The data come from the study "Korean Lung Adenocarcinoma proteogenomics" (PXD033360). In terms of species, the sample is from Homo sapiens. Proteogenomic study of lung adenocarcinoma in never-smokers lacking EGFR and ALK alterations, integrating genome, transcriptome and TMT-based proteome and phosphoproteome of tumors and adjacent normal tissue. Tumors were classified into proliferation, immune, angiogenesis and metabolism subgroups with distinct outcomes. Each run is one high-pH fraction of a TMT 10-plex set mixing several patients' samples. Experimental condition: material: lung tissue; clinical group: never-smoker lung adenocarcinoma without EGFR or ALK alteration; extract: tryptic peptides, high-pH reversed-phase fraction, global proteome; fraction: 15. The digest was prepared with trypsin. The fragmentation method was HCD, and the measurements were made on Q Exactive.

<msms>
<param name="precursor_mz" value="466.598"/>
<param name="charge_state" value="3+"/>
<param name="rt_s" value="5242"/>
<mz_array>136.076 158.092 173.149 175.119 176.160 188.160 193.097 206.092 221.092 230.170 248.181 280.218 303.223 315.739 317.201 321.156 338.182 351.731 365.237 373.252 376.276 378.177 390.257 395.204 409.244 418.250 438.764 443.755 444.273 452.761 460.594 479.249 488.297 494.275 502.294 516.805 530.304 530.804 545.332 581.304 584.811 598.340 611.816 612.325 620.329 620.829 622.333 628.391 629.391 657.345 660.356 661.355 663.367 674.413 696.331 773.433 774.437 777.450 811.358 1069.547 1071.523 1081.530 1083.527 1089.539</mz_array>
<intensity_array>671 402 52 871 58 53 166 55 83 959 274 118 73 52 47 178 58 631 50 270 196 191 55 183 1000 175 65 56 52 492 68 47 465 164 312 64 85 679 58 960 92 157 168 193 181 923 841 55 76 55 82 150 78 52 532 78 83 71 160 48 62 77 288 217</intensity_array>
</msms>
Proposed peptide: (tmt)-K(tmt)DDSVGYR (confidence 0.99)
Mods: a TMT 6/10/11-plex tag on the N-terminus and a TMT 6/10/11-plex tag on K1; Formula: C55[13C]8H102N14[15N]2O19; Matched intensity: 58%; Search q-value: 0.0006
Peaks accounted for: 136.08 Imm-Y, 158.09 y1-NH3, 175.12 y1, 193.10 internal GY-CO, 221.09 internal GY, 230.17 tag ion, 321.16 y2-NH3, 338.18 y2, 351.73 b2++, 378.18 y3-NH3, 395.20 y3, 409.24 b3++, 443.76 b4-H2O++, 452.76 b4++, 460.59 precursor-H2O+++, 494.28 y4, 502.29 b5++, 530.80 b6++, 581.30 y5, 696.33 y6, 811.36 y7